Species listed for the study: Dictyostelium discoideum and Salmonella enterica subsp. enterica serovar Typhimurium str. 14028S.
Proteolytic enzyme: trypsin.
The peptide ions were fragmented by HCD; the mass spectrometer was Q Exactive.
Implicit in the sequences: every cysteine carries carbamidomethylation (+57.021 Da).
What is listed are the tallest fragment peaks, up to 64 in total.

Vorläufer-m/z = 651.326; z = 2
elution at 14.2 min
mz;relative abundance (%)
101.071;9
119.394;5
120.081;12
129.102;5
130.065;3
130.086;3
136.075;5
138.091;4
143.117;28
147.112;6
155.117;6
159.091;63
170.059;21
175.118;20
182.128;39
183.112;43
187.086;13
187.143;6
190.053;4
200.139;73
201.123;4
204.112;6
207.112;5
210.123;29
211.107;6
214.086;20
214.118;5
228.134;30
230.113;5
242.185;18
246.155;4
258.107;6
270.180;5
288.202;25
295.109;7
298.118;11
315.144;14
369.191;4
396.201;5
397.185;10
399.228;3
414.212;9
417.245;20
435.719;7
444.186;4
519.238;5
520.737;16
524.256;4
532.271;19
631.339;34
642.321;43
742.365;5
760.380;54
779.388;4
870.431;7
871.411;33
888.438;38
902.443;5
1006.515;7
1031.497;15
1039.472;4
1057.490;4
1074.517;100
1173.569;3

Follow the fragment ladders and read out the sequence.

The precursor ion (m/z 651.326, charge 2+) has a neutral mass of 1300.637 Da.

y series, reading in from the C-terminus, initial value water plus a proton (19.018):
y1 175.118: +156.100 = R
y2 288.202: +113.084 = L/I
y3 417.245: +129.043 = E
y4 532.271: +115.026 = D
y5 631.339: +99.068 = V
y6 760.380: +129.041 = E
y7 888.438: +128.058 = Q
y8 1074.517: +186.079 = W
From the end of the y ladder to the whole peptide (MH+): 227.13 = a mass that would fit A + R, or L/I + N, or Q + V

The b-ion series, read from the N-terminus, with a start of 1.007 (one proton):
b2 228.134: +227.127 = a mass that would fit A + R, or L/I + N, or Q + V
b3 414.212: +186.078 = W

Combined: {227.127}WQEVDELR. These steps give only the mass of each gap. L is written for L/I.

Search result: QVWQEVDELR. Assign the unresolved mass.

QV weighs 227.127, for the gap of 227.127.
Total: 1300.641 Da calculated, 1300.637 Da from the precursor.

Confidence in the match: 0.99
Peak labels: {"a(1)": 101.071, "imm. W": 159.091, "y(1)": 175.118, "a(2)": 200.139, "b(2)-H2O": 210.123, "b(2)-NH3": 211.107, "b(2)": 228.134, "int. QE-CO": 230.113, "int. QE": 258.107, "y(2)": 288.202, "int. WQ": 315.144, "b(3)-H2O": 396.201, "b(3)-NH3": 397.185, "b(3)": 414.212, "y(3)": 417.245, "y(7)-H2O++": 435.719, "int. WQE": 444.186, "b(4)-H2O": 524.256, "y(4)": 532.271, "y(5)": 631.339, "precursor-H2O++": 642.321, "y(6)-H2O": 742.365, "y(6)": 760.380, "y(7)-H2O": 870.431, "y(7)-NH3": 871.411, "y(7)": 888.438, "y(8)-NH3": 1057.490, "y(8)": 1074.517}